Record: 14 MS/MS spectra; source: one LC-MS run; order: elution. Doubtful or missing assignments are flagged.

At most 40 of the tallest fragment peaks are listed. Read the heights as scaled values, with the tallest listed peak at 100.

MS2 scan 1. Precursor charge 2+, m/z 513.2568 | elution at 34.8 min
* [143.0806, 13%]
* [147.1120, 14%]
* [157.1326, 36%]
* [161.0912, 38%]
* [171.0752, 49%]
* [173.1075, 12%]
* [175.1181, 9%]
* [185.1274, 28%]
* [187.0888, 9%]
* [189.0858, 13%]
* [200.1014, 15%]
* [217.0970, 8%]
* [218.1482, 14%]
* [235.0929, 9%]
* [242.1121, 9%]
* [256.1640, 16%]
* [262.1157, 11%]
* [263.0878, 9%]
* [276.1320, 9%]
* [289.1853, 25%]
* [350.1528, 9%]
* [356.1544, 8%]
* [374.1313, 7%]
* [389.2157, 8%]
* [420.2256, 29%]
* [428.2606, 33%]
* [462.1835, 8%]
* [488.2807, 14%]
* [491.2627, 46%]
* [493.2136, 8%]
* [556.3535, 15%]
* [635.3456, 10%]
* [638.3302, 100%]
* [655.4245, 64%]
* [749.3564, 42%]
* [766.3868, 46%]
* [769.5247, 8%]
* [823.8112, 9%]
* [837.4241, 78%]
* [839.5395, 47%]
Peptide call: STAQFAMAAK
Estimated confidence: 0.99
Fragment assignments:
147.1120,y1
218.1482,y2
289.1853,y3
420.2256,y4
491.2627,y5
638.3302,y6
766.3868,y7
837.4241,y8
189.0858,b2
749.3564,y7-NH3
171.0752,b2-H2O
242.1121,b3-H2O
161.0912,a2
143.0806,int. AA
200.1014,int. AQ
276.1320,int. QF
350.1528,int. FAM

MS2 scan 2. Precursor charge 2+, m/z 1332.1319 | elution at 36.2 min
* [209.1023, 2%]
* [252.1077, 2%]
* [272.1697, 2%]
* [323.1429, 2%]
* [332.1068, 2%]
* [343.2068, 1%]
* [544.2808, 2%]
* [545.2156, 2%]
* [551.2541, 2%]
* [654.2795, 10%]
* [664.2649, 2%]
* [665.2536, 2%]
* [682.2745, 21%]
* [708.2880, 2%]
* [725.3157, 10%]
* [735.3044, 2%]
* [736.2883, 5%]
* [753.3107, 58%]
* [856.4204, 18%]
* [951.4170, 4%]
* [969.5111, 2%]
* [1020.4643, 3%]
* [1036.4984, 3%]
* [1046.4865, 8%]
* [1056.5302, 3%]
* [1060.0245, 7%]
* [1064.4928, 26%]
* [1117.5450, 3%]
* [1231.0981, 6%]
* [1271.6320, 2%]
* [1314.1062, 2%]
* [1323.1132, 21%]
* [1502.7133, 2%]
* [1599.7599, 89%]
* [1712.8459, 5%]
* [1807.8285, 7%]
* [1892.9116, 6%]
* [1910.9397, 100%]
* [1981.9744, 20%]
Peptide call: SDEVNHAPTIPGSSNTSLPSQSNAPR
Estimated confidence: 0.99
Fragment assignments:
272.1697,y2
343.2068,y3
544.2808,y5
856.4204,y8
969.5111,y9
1056.5302,y10
1271.6320,y12
1502.7133,y15
1599.7599,y16
1712.8459,y17
1910.9397,y19
1981.9744,y20
1060.0245,y21 2+
1231.0981,y24 2+
332.1068,b3
545.2156,b5
682.2745,b6
753.3107,b7
951.4170,b9
1064.4928,b10
1807.8285,b18
664.2649,b6-H2O
665.2536,b6-NH3
735.3044,b7-H2O
736.2883,b7-NH3
1046.4865,b10-H2O
654.2795,a6
725.3157,a7
1036.4984,a10
1323.1132,parent-H2O 2+
209.1023,int. HA
252.1077,int. NH
323.1429,int. NHA

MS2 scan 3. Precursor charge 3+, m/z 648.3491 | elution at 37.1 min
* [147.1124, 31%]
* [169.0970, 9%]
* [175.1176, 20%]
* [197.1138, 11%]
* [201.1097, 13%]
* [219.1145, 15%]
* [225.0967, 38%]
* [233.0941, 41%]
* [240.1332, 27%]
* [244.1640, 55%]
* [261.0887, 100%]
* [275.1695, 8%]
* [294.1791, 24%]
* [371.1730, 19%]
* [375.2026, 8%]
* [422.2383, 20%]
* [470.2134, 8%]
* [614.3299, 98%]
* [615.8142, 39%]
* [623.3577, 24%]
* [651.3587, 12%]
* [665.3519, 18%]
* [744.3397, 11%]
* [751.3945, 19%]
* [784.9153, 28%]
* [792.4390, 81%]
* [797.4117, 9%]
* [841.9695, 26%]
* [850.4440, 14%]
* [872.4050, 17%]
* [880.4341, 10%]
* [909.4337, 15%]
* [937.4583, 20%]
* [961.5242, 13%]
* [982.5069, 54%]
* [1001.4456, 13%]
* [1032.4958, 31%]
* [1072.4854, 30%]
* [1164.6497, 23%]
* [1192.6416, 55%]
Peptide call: MEVPVR[+14.0157]GAQPLHPAAMPK
Estimated confidence: 0.35
Close rivals: another sequence or form (0.65)
Fragment assignments:
147.1124,y1
244.1640,y2
375.2026,y3
614.3299,y6
751.3945,y7
961.5242,y9
792.4390,y15 2+
841.9695,y16 2+
261.0887,b2
982.5069,b9
1192.6416,b11
665.3519,b12 2+
784.9153,b15 2+
850.4440,b16 2+
233.0941,a2
1164.6497,a11
169.0970,int. PA
240.1332,int. PAA
371.1730,int. PAAM
623.3577,int. PVR[+14.0157]GAQ

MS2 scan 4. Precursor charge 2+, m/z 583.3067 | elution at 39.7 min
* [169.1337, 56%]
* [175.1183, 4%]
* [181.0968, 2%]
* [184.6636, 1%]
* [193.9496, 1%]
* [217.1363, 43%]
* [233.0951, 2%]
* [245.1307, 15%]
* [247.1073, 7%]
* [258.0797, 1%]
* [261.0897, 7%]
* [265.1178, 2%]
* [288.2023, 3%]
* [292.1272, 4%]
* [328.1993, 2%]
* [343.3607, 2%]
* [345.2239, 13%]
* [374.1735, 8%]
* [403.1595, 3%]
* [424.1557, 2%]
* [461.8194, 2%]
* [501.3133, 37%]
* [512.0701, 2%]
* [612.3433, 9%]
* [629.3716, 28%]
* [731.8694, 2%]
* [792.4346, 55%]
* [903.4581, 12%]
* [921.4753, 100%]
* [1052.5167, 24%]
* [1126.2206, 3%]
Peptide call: LMEYQGVGLR
Estimated confidence: 0.99
Fragment assignments:
175.1183,y1
288.2023,y2
345.2239,y3
501.3133,y5
629.3716,y6
792.4346,y7
921.4753,y8
1052.5167,y9
245.1307,b2
374.1735,b3
328.1993,y3-NH3
612.3433,y6-NH3
903.4581,y8-H2O
217.1363,a2
233.0951,int. ME-CO
261.0897,int. ME
292.1272,int. YQ
424.1557,int. MEY

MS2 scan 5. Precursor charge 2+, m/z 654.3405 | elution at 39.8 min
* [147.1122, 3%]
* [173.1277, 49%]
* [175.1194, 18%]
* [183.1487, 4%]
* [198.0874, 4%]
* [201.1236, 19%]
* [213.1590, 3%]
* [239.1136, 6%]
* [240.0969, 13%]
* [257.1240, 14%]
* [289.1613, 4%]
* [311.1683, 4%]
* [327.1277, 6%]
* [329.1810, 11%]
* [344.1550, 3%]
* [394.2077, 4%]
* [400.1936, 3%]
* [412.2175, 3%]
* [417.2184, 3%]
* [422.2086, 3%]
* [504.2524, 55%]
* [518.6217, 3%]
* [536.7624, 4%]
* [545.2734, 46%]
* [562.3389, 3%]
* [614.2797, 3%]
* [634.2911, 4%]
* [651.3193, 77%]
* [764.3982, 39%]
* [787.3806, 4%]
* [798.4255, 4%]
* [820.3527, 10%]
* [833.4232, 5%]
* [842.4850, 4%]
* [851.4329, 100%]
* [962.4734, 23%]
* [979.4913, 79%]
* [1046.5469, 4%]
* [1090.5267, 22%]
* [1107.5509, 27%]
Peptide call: SLQQSLFSQNR
Estimated confidence: 0.99
Fragment assignments:
175.1194,y1
289.1613,y2
417.2184,y3
504.2524,y4
651.3193,y5
764.3982,y6
851.4329,y7
979.4913,y8
1107.5509,y9
201.1236,b2
329.1810,b3
400.1936,y3-NH3
634.2911,y5-NH3
833.4232,y7-H2O
962.4734,y8-NH3
1090.5267,y9-NH3
545.2734,y9-H2O 2+
311.1683,b3-H2O
173.1277,a2
257.1240,int. QQ
344.1550,int. QQS

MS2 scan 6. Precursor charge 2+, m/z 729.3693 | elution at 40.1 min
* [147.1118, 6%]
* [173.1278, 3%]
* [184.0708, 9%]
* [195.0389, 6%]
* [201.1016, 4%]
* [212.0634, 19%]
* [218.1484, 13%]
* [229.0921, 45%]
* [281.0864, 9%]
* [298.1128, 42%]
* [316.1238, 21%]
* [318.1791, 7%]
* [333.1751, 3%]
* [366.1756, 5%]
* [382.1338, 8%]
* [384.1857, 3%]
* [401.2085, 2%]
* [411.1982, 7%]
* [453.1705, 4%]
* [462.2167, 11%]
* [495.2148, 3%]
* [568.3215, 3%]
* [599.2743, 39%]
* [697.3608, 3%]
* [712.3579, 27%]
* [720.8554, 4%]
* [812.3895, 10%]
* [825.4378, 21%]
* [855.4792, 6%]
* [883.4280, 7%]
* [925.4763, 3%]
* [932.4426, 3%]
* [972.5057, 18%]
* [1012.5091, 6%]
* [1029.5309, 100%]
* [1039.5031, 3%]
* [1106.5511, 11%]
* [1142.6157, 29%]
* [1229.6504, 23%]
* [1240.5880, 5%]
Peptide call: NNSIGFIIHEDAK
Estimated confidence: 0.99
Fragment assignments:
147.1118,y1
218.1484,y2
333.1751,y3
462.2167,y4
599.2743,y5
712.3579,y6
825.4378,y7
972.5057,y8
1029.5309,y9
1142.6157,y10
1229.6504,y11
229.0921,b2
316.1238,b3
1240.5880,b11
1012.5091,y9-NH3
212.0634,b2-NH3
298.1128,b3-H2O
411.1982,b4-H2O
720.8554,parent-NH3 2+
318.1791,int. IGF
382.1338,int. HED
453.1705,int. HEDA
495.2148,int. IHED

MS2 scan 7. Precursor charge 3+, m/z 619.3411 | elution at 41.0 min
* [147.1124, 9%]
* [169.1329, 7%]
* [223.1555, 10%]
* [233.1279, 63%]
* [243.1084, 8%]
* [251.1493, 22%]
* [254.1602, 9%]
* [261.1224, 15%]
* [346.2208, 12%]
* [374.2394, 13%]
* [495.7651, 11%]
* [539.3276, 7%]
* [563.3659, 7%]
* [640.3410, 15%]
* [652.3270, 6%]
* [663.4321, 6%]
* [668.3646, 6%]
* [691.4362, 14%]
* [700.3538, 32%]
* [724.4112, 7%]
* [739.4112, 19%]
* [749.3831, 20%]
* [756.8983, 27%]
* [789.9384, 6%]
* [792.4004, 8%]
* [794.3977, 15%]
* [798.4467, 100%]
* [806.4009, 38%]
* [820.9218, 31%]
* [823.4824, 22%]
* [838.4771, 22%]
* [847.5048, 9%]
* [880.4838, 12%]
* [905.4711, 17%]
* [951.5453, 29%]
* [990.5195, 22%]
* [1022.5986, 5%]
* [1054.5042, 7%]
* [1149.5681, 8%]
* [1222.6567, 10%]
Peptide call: PYPRPLVQVGPYDNLK
Estimated confidence: 0.99
Fragment assignments:
147.1124,y1
374.2394,y3
652.3270,y5
749.3831,y6
806.4009,y7
905.4711,y8
798.4467,y14 2+
261.1224,b2
724.4112,b6
823.4824,b7
951.5453,b8
789.9384,y14-NH3 2+
233.1279,a2
254.1602,int. PR
563.3659,int. PRPLV

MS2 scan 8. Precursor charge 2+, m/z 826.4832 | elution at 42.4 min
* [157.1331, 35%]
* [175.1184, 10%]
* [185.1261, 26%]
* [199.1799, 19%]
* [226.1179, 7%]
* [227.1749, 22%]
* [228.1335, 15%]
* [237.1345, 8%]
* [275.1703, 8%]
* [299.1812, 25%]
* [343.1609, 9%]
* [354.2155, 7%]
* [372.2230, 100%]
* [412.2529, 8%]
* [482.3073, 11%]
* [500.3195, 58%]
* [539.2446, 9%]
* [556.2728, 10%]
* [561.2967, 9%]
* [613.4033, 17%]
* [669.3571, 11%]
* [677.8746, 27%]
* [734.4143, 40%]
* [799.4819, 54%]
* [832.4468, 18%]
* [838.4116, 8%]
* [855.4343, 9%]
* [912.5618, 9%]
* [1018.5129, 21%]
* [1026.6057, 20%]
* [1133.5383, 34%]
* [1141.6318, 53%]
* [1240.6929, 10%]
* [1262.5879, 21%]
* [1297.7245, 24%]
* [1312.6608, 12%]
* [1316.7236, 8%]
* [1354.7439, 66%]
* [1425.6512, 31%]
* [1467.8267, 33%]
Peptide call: AILGGVDNIWIKPGAK
Estimated confidence: 0.99
Fragment assignments:
275.1703,y3
372.2230,y4
500.3195,y5
613.4033,y6
799.4819,y7
912.5618,y8
1026.6057,y9
1141.6318,y10
1240.6929,y11
1297.7245,y12
1354.7439,y13
677.8746,y13 2+
1467.8267,y14
734.4143,y14 2+
185.1261,b2
412.2529,b5
669.3571,y13-NH3 2+
157.1331,a2
199.1799,int. IL-CO
226.1179,int. PGA
227.1749,int. IL
228.1335,int. NI
343.1609,int. DNI

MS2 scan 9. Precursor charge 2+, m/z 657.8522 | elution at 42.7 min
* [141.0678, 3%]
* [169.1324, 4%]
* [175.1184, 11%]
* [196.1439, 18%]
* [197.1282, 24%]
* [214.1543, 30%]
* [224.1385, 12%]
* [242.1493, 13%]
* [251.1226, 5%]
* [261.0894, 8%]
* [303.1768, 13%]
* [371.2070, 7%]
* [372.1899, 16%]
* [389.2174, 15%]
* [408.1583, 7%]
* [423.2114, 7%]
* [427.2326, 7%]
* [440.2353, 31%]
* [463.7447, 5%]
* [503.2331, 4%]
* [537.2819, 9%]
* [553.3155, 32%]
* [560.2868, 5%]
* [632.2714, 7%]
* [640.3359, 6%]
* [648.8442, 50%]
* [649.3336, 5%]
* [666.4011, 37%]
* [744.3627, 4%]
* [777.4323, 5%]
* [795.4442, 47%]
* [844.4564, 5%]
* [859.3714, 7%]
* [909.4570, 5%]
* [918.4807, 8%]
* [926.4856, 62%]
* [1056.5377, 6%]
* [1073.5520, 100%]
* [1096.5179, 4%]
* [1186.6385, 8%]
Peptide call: QLFMELLHQR
Estimated confidence: 0.99
Fragment assignments:
175.1184,y1
303.1768,y2
440.2353,y3
553.3155,y4
666.4011,y5
795.4442,y6
926.4856,y7
463.7447,y7 2+
1073.5520,y8
537.2819,y8 2+
1186.6385,y9
242.1493,b2
389.2174,b3
423.2114,y3-NH3
777.4323,y6-H2O
909.4570,y7-NH3
224.1385,b2-H2O
371.2070,b3-H2O
372.1899,b3-NH3
503.2331,b4-NH3
632.2714,b5-NH3
214.1543,a2
648.8442,parent-H2O 2+
649.3336,parent-NH3 2+
261.0894,int. ME
408.1583,int. FME

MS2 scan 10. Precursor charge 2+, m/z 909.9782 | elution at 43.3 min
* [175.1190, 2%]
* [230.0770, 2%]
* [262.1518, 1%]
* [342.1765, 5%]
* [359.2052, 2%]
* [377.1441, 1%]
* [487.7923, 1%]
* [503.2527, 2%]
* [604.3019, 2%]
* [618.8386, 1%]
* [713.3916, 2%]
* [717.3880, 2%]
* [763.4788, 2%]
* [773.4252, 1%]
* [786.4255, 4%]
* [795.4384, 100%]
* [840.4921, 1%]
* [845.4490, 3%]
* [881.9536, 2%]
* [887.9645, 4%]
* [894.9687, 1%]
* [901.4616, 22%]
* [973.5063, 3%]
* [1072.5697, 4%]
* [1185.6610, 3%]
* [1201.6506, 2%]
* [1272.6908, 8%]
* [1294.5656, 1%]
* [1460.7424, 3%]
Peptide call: NDFR[+14.0157]SIVQQLTGSPSR
Estimated confidence: 0.90
Fragment assignments:
175.1190,y1
262.1518,y2
359.2052,y3
503.2527,y5
604.3019,y6
717.3880,y7
845.4490,y8
973.5063,y9
1072.5697,y10
1185.6610,y11
1272.6908,y12
795.4384,y14 2+
230.0770,b2
377.1441,b3
1460.7424,b13
342.1765,y3-NH3
713.3916,y13-NH3 2+
786.4255,y14-H2O 2+
901.4616,parent-NH3 2+

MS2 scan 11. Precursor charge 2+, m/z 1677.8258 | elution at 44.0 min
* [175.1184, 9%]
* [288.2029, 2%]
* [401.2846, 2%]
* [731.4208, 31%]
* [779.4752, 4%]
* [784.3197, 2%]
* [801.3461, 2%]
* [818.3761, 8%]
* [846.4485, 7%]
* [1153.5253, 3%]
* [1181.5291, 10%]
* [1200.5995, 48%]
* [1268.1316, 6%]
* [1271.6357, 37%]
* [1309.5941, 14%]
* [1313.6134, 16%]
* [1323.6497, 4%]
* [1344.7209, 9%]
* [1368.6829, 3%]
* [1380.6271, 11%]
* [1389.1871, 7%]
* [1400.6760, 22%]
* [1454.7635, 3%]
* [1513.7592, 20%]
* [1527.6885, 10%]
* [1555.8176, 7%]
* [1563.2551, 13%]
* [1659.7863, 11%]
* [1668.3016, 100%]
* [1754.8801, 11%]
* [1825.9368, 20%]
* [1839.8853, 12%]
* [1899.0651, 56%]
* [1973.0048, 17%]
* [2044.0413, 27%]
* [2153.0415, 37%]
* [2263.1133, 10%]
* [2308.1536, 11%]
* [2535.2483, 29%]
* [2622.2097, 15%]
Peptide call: NLGYQNQPEHQAFAQLLEAPQEDAQMIIR as its M+2 isotope
Estimated confidence: 0.99
Fragment assignments:
175.1184,y1
288.2029,y2
401.2846,y3
731.4208,y6
846.4485,y7
1200.5995,y10
1271.6357,y11
1400.6760,y12
1513.7592,y13
1825.9368,y16
1973.0048,y17
2044.0413,y18
2535.2483,y22
1268.1316,y22 2+
1389.1871,y24 2+
1563.2551,y27 2+
818.3761,b7
1181.5291,b10
1309.5941,b11
1380.6271,b12
1527.6885,b13
1839.8853,b16
2153.0415,b19
2622.2097,b23
1323.6497,y23-NH3 2+
801.3461,b7-NH3
1668.3016,parent-NH3 2+

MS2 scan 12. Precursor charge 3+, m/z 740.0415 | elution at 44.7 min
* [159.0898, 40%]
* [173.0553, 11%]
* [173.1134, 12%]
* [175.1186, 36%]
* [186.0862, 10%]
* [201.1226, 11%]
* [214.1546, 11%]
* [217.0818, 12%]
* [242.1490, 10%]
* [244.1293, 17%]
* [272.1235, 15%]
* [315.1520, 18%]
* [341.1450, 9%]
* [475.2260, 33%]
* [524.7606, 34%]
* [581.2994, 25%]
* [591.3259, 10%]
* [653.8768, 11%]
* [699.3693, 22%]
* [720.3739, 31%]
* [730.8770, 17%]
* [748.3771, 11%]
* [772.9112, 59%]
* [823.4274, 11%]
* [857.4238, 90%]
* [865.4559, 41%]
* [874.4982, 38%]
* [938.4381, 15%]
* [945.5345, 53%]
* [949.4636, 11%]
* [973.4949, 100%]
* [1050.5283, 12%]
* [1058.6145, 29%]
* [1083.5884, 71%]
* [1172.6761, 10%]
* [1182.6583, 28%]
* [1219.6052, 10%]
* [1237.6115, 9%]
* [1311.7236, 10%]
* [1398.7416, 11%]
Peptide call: DGVSEGQFSQVLLHEMTAIR as its M+1 isotope
Estimated confidence: 0.99
Fragment assignments:
175.1186,y1
591.3259,y5
720.3739,y6
857.4238,y7
1083.5884,y9
1182.6583,y10
699.3693,y12 2+
772.9112,y13 2+
865.4559,y15 2+
973.4949,y17 2+
173.0553,b2
272.1235,b3
341.1450,b4-H2O
244.1293,a3
186.0862,int. GQ
217.0818,int. SE

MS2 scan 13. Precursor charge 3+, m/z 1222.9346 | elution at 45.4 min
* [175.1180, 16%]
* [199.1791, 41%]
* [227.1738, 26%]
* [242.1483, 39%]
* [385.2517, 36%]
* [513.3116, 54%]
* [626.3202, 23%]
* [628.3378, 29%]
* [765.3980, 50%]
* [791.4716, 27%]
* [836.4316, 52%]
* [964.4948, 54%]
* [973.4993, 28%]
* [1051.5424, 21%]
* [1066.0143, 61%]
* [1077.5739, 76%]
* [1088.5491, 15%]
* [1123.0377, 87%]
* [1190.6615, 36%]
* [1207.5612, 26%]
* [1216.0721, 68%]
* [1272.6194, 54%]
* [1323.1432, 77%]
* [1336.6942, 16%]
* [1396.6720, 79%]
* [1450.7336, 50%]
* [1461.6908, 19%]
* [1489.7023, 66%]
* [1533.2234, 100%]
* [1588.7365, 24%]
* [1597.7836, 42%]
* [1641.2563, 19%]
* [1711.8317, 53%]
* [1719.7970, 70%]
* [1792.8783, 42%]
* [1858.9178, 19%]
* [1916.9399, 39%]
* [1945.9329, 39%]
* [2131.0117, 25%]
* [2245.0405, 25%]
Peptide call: LITGSQSGEFTLWNGQSFNFEMILQAHDQPIR as its M+2 isotope
Estimated confidence: 0.95
Fragment assignments:
175.1180,y1
385.2517,y3
513.3116,y4
628.3378,y5
765.3980,y6
836.4316,y7
964.4948,y8
1077.5739,y9
1190.6615,y10
1450.7336,y12
1597.7836,y13
1711.8317,y14
1858.9178,y15
1945.9329,y16
2131.0117,y18
1066.0143,y18 2+
2245.0405,y19
1123.0377,y19 2+
1216.0721,y20 2+
1272.6194,y21 2+
1323.1432,y22 2+
1396.6720,y23 2+
1489.7023,y25 2+
1533.2234,y26 2+
1719.7970,y30 2+
227.1738,b2
1207.5612,y20-NH3 2+
1588.7365,y27-NH3 2+
199.1791,a2
242.1483,int. LQ

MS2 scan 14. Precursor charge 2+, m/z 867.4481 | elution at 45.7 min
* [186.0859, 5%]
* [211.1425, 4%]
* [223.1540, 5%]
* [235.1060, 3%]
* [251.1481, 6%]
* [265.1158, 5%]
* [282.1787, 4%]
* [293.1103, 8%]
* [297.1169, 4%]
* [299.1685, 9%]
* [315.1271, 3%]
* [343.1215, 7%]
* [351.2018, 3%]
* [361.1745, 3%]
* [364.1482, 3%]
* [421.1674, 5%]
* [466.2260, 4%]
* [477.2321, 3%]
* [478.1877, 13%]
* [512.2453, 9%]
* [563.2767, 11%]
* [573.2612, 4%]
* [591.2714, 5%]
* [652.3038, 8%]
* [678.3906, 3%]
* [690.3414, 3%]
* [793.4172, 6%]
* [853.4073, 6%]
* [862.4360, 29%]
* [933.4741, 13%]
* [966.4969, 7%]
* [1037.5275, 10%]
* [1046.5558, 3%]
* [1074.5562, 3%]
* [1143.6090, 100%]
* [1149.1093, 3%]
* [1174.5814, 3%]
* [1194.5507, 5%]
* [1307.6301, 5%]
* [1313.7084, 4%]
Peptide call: YEQGIPLAPLWDFGK
Estimated confidence: 0.99
Fragment assignments:
351.2018,y3
466.2260,y4
652.3038,y5
862.4360,y7
933.4741,y8
1046.5558,y9
1143.6090,y10
1313.7084,y12
293.1103,b2
421.1674,b3
478.1877,b4
591.2714,b5
573.2612,b5-H2O
265.1158,a2
563.2767,a5
186.0859,int. QG
211.1425,int. IP
282.1787,int. PLA
297.1169,int. EQG-H2O
299.1685,int. QGI
315.1271,int. EQG
512.2453,int. PLWD
678.3906,int. PLAPLW

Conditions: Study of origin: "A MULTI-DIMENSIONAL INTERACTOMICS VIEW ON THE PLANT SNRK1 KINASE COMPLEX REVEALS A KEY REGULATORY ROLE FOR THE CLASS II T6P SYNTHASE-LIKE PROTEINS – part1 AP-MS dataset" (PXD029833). This one is from Arabidopsis thaliana. The study maps the protein interaction landscape of the plant SnRK1 kinase complex in Arabidopsis. This part holds affinity purification–mass spectrometry runs of GSrhino-tagged SnRK1 subunits and interactors, expressed in cell cultures or seedlings, with some experiments using DSP cross-linking or digitonin. GSrhino tag affinity purification on IgG magnetic beads from total protein extracts (some with DSP cross-linking or digitonin, or TAP), on-bead or in-solution Trypsin/Lys-C digestion, label-free LC-MS/MS on LTQ Orbitrap Velos or Q Exactive. For digestion, trypsin was used.